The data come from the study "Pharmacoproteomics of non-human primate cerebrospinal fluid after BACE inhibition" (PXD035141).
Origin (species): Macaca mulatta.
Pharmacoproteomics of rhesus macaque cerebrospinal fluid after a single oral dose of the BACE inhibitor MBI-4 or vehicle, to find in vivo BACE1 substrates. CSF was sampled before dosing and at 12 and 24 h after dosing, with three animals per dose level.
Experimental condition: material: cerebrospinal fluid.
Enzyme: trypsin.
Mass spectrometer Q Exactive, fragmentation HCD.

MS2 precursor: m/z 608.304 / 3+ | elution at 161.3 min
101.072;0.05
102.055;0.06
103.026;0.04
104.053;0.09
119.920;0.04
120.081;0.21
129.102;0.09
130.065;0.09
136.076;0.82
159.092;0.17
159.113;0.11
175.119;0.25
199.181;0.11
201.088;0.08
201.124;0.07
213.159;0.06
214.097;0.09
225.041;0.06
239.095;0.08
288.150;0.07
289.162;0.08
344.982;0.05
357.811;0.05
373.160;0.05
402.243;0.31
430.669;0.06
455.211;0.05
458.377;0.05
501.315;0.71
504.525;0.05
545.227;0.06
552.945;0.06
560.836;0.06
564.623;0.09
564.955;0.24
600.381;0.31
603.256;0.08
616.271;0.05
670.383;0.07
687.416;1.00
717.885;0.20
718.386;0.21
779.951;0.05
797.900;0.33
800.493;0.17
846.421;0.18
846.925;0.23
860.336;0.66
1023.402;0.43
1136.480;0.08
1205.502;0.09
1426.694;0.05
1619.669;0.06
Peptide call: RMPC(+57.02)AEDYLSVVLNR - 0.99
PTMs: carbamidomethylation on C4
Chemical formula: C77H127N23O24S2
Calculated monoisotopic mass: 1821.8866 Da
Share of listed intensity explained: 64%
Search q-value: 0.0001
Neutral mass: 1821.890 Da
Residues the ladder does not order: R1-M2, P3-C4
Ion assignments:
101.072;0.05 = unassigned
102.055;0.06 = imm(E)
103.026;0.04 = unassigned
104.053;0.09 = imm(M)
119.920;0.04 = unassigned
120.081;0.21 = unassigned
129.102;0.09 = unassigned
130.065;0.09 = unassigned
136.076;0.82 = imm(Y)
159.092;0.17 = unassigned
159.113;0.11 = unassigned
175.119;0.25 = y1
199.181;0.11 = unassigned
201.088;0.08 = internal AE
201.124;0.07 = internal LS
213.159;0.06 = internal VL
214.097;0.09 = unassigned
225.041;0.06 = unassigned
239.095;0.08 = unassigned
288.150;0.07 = b2
289.162;0.08 = y2
344.982;0.05 = unassigned
357.811;0.05 = unassigned
373.160;0.05 = b6++
402.243;0.31 = y3
430.669;0.06 = b7++
455.211;0.05 = unassigned
458.377;0.05 = unassigned
501.315;0.71 = y4
504.525;0.05 = unassigned
545.227;0.06 = b4
552.945;0.06 = unassigned
560.836;0.06 = unassigned
564.623;0.09 = unassigned
564.955;0.24 = unassigned
600.381;0.31 = y5
603.256;0.08 = b10-H2O++
616.271;0.05 = b5
670.383;0.07 = y6-NH3
687.416;1.00 = y6
717.885;0.20 = unassigned
718.386;0.21 = unassigned
779.951;0.05 = unassigned
797.900;0.33 = unassigned
800.493;0.17 = y7
846.421;0.18 = unassigned
846.925;0.23 = unassigned
860.336;0.66 = b7
1023.402;0.43 = b8
1136.480;0.08 = b9
1205.502;0.09 = b10-H2O
1426.694;0.05 = unassigned
1619.669;0.06 = unassigned